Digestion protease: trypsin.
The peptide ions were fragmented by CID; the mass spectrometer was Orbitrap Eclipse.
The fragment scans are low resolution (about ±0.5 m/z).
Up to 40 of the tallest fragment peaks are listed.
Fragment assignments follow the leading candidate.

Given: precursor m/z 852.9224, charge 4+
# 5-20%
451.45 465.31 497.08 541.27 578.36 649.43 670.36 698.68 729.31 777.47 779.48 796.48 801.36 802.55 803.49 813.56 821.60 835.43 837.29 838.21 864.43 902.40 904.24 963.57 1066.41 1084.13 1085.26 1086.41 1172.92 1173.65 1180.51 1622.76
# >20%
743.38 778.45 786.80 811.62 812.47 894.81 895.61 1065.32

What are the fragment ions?
541.27 -> y5 | 670.36 -> y6 | 801.36 -> y7 | 902.40 -> y8 | 1180.51 -> y10 | 698.68 -> y12^2+ | 811.62 -> y14^2+ | 465.31 -> b1 | 578.36 -> b2 | 649.43 -> b3 | 778.45 -> b4 | 786.80 -> b8^2+ | 837.29 -> b9^2+ | 894.81 -> b10^2+ | 1172.92 -> b15^2+ | 802.55 -> y14-18^2+ | 779.48 -> b4 M+1

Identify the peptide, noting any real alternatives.
(+304.21)-C(+57.02)LAEITFK(+304.21)TDPENTDYTMEHGATR, probability 99%

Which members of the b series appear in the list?
b1, b2, b3, b4, b8, b9, b10 and b15.

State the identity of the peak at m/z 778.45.
Peak m/z 778.45 -> b4: the first 4 residues (CLAE), charge 1+.

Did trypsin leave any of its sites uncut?
The count is 1, after K8.